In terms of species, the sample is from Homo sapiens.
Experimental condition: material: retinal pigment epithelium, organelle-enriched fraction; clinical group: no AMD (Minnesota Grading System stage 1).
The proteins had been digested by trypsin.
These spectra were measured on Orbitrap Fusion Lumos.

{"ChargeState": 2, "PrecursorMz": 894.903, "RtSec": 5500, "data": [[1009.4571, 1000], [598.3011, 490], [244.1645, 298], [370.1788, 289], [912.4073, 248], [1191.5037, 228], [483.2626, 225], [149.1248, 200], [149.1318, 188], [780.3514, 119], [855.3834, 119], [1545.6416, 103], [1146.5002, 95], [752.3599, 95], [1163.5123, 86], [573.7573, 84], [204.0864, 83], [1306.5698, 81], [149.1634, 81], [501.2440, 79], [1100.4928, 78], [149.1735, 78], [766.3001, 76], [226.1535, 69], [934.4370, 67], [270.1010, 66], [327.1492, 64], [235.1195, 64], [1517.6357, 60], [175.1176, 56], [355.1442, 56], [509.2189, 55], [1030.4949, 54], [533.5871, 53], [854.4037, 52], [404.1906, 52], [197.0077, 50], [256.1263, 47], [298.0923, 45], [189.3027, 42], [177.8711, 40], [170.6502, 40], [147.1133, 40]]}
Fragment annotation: 1009.4571 [y9+], 598.3011 [y5+], 244.1645 [y2+], 370.1788 [b3+], 912.4073 [y8+], 1191.5037 [b10+], 483.2626 [b4+], 780.3514 [b6+], 855.3834 [y7+], 1545.6416 [b13+], 1146.5002 [y10+], 752.3599 [a6+], 1163.5123 [a10+], 573.7573 [y10++], 1306.5698 [y11+], 501.2440 [y4+], 226.1535 [y2-H2O+], 934.4370 [b8+], 235.1195 [int. HP], 355.1442 [int. PC[+57.0215]P], 509.2189 [int. PGPC[+57.0215]P], 404.1906 [y3+], 147.1133 [y1+]
Suggested sequence: C[+39.9949]LLLC[+57.0215]HPGPC[+57.0215]PPC[+57.0215]PK
Match probability: 70%
Observed mass: 1787.791 Da